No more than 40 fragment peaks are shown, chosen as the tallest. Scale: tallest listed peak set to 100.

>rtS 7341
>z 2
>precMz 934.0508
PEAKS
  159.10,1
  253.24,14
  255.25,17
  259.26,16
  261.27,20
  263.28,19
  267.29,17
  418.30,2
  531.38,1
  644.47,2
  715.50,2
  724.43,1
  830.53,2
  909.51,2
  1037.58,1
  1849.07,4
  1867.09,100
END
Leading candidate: [TMTpro]-ILLADQGQSWK[TMTpro] [good, 90%]
Modifications: a TMTpro tag on the N-terminus and a TMTpro tag on K11; Calculated monoisotopic mass: 1866.0860 Da; Precursor error: +0.5 ppm; Precursor neutral mass: 1866.087 Da; Order taken from the database: G7-Q8, S9-K11
Explained peaks: {"1867.09": "p", "644.47": "b3", "830.53": "b5", "418.30": "b1", "715.50": "b4", "909.51": "y5", "531.38": "b2", "1037.58": "y6", "724.43": "y3"}

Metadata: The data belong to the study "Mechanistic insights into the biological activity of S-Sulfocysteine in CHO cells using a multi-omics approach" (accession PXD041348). The sample derives from Cricetulus griseus. Experimental condition: run type: fraction series; strain: CHO-K1 GS; material: cells; extract: tryptic peptides, high pH reversed-phase fraction; fraction: fraction 4. Digested with trypsin. Instrument: timsTOF Pro.